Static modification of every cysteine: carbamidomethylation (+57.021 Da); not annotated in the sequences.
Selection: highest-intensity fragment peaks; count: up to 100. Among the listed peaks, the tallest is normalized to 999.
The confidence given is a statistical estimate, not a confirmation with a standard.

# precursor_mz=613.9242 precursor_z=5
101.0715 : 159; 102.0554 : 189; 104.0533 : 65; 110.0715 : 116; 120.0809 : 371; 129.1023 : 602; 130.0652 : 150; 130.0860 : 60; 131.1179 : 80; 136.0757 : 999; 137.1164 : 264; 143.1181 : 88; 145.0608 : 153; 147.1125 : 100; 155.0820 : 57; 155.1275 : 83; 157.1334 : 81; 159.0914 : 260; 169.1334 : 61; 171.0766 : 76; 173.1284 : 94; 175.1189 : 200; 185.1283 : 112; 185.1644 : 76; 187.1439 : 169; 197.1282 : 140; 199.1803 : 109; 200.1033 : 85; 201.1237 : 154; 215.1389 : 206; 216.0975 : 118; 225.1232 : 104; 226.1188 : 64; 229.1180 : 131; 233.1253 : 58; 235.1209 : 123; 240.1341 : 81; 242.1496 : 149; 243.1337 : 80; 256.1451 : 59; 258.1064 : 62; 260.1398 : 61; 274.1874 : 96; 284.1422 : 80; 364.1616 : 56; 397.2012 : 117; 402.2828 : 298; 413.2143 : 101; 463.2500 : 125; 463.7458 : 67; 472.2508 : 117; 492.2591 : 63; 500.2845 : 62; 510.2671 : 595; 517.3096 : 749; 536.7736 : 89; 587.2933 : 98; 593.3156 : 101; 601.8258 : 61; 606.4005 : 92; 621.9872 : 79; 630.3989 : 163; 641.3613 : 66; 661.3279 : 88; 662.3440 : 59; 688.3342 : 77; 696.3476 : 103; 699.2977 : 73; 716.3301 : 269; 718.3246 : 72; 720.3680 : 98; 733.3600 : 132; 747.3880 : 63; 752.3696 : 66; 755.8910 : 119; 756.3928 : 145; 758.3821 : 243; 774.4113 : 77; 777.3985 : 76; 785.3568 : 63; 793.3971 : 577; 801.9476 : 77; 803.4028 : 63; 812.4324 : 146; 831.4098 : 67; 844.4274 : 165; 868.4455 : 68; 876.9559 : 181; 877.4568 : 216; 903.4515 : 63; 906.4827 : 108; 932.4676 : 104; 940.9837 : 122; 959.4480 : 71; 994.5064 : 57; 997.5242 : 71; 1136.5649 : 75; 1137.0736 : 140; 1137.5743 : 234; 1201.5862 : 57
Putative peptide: NTRTNEKVELQELNDRFANYIDKVR
Match probability: 0.99
Monoisotopic mass: 3064.5690 Da | Precursor mass error: +5.1 ppm | Taxon: Homo sapiens | Observed mass: 3064.585 Da | Residues whose order the peaks leave open: N1-T2, R3-N5, N14-D15, R16-A18
Annotated peaks: 175.1189 [y_1 +R], 274.1874 [y_2 +V], 402.2828 [y_3 +K], 517.3096 [y_4 +D], 630.3989 [y_5 +I], 641.3613 [y_10²⁺], 755.8910 [y_12²⁺ +ND], 812.4324 [y_13²⁺ +L], 876.9559 [y_14²⁺ +E], 940.9837 [y_15²⁺ +Q], 997.5242 [y_16²⁺ +L], 216.0975 [b_2 +NT], 587.2933 [b_5 +RTN], 716.3301 [b_6 +E], 844.4274 [b_7 +K], 472.2508 [b_8²⁺ +V], 536.7736 [b_9²⁺ +E], 593.3156 [b_10²⁺ +L], 720.3680 [b_18³⁺], 1137.0736 [b_19²⁺ +N], 758.3821 [b_19³⁺], 500.2845 [y_4-NH3], 868.4455 [y_14-NH3²⁺], 932.4676 [y_15-NH3²⁺], 463.2500 [b_8-H2O²⁺], 688.3342 [a_6], 101.0715 [immonium Q], 102.0554 [immonium E], 120.0809 [immonium F], 136.0757 [immonium Y], 756.3928 [y_12²⁺ isotope], 877.4568 [y_14²⁺ isotope], 1137.5743 [b_19²⁺ isotope]

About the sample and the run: organism=Homo sapiens. Sample conditions: material: breast tumour tissue (FFPE) spiked with super-SILAC mix. enzyme=trypsin. Method used for fragmentation: HCD.